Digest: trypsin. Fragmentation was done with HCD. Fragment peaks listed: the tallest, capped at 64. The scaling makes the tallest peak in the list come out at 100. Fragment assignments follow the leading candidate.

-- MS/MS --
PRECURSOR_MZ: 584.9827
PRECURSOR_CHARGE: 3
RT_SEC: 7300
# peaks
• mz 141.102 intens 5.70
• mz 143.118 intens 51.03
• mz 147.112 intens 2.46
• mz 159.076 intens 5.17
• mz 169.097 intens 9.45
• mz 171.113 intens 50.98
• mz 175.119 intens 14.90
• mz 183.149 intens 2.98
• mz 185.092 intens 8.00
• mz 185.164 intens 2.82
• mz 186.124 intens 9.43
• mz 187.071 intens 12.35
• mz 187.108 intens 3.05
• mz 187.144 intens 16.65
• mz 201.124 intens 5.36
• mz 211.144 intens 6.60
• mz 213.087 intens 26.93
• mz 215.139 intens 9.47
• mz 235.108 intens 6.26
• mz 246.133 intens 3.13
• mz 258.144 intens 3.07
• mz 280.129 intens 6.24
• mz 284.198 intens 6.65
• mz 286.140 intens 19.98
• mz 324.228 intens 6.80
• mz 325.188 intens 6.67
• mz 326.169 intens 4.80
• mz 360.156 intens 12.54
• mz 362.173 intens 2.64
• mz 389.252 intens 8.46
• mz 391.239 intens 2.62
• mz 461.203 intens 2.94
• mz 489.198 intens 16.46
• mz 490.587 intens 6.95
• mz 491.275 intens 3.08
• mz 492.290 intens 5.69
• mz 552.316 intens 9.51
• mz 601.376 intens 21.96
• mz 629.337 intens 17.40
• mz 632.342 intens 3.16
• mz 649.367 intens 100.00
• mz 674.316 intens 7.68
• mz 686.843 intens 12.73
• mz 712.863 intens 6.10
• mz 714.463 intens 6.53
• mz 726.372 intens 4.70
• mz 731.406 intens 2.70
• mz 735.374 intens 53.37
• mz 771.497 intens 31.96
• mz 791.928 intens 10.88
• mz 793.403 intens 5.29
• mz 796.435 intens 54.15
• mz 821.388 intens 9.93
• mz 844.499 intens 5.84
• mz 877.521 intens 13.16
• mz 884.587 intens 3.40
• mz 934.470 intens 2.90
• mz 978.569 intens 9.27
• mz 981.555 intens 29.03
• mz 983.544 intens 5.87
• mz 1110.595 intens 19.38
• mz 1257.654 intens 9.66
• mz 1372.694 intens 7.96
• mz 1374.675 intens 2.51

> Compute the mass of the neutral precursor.
The m/z less the proton mass (1.00728), all multiplied by 3, is 1751.926 Da.

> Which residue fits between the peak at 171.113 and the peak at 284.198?
The peaks are 113.085 apart, matching leucine or isoleucine (L/I) with residue mass 113.084.

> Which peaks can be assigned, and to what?
y1 +R at 175.119; y3 +TI at 389.252; y4 +Y at 552.316; y5 +P at 649.367; y5^2 at 325.188; y6 +F at 796.435; y7 +K(+57.02) at 981.555; y7^2 at 491.275; y8 +E at 1110.595; y9 +F at 1257.654; y9^2 at 629.337; y10 +D at 1372.694; y10^2 at 686.843; y11^2 +P at 735.374; y11^3 at 490.587; y12^2 +L at 791.928; b2 +AV at 171.113; b3 +L at 284.198; y3-H2O^2 at 186.124; y5-NH3 at 632.342; y11-H2O^2 at 726.372; a2 at 143.118; LP-CO internal at 183.149; PD-CO internal at 185.092; TI-CO internal at 187.144; LP internal at 211.144; PD internal at 213.087; TI internal at 215.139; LPD internal at 326.169; PDF internal at 360.156; PYT internal at 362.173; PDFE internal at 489.198; PDFEK(+57.02) internal at 674.316; PDFEK(+57.02)F internal at 821.388

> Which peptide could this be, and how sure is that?
AVLPDFEK(+57.02)FPYTIR (0.90)